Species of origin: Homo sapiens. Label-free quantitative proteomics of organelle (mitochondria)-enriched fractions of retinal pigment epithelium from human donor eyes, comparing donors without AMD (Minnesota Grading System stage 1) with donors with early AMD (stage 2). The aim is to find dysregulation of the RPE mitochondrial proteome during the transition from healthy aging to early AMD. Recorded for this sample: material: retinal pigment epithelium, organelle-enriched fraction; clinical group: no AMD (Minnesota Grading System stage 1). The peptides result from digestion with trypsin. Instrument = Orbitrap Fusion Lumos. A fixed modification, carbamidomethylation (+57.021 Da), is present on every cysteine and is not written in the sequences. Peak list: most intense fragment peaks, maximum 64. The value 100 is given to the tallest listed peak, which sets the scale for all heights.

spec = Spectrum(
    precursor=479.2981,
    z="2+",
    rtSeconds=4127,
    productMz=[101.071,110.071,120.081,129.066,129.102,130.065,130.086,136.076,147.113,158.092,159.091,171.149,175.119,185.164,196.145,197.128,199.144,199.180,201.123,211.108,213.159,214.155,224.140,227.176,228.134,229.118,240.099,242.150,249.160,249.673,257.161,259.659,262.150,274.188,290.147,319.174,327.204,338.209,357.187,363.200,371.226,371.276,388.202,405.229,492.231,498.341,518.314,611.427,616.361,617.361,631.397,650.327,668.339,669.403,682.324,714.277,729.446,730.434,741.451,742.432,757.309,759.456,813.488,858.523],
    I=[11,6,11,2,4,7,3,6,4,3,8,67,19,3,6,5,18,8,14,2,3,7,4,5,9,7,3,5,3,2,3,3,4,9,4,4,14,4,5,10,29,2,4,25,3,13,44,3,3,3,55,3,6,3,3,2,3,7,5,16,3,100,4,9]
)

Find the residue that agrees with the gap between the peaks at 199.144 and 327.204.
Measured gap 128.060 versus residue mass 128.059: a match to glutamine (Q).

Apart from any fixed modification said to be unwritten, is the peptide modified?
No modifications to list.

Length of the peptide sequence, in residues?
Residue count: 8.

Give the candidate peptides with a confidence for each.
VVQIIMVR
Chance of being right: 0.99

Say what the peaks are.
759.456 -> y6+; 171.149 -> a2+; 631.397 -> y5+; 518.314 -> y4+; 405.229 -> y3+; 175.119 -> y1+; 199.144 -> b2+; 742.432 -> y6-NH3+; 327.204 -> b3+; 101.071 -> immonium Q; 858.523 -> y7+; 228.134 -> VQ internal; 274.188 -> y2+; 199.180 -> II-CO internal; 214.155 -> QI-CO internal; 227.176 -> II internal; 242.150 -> QI internal; 388.202 -> y3-NH3+; 257.161 -> y2-NH3+; 259.659 -> y4++; 158.092 -> y1-NH3+

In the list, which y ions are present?
y1, y2, y3, y4, y5, y6 and y7.